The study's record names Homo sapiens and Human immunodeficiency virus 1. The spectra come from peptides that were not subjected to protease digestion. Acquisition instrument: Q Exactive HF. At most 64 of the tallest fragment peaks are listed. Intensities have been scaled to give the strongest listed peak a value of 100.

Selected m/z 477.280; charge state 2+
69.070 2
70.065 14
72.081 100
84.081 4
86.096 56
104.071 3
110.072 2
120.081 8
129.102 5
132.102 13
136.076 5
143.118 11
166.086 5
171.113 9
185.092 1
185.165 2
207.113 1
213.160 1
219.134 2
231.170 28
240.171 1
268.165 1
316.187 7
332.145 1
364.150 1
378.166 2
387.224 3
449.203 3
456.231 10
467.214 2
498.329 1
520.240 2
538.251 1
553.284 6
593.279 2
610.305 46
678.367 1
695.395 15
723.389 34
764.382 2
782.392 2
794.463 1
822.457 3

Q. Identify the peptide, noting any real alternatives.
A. RANNPGIVL
Certainty: 99%

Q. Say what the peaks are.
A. 72.081 -> V immonium | 86.096 -> L/I immonium | 610.305 -> b6 | 723.389 -> b7 | 231.170 -> y2 | 695.395 -> a7 | 70.065 -> P immonium | 132.102 -> y1 | 143.118 -> internal GI-CO | 456.231 -> b4 | 171.113 -> internal GI | 553.284 -> b5 | 822.457 -> b8 | 593.279 -> b6-NH3 | 268.165 -> internal PGI | 794.463 -> a8 | 498.329 -> y5 | 213.160 -> y2-H2O

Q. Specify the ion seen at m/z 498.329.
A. m/z 498.329 is labelled y5, which refers to the last 5 residues (PGIVL), charge 1+.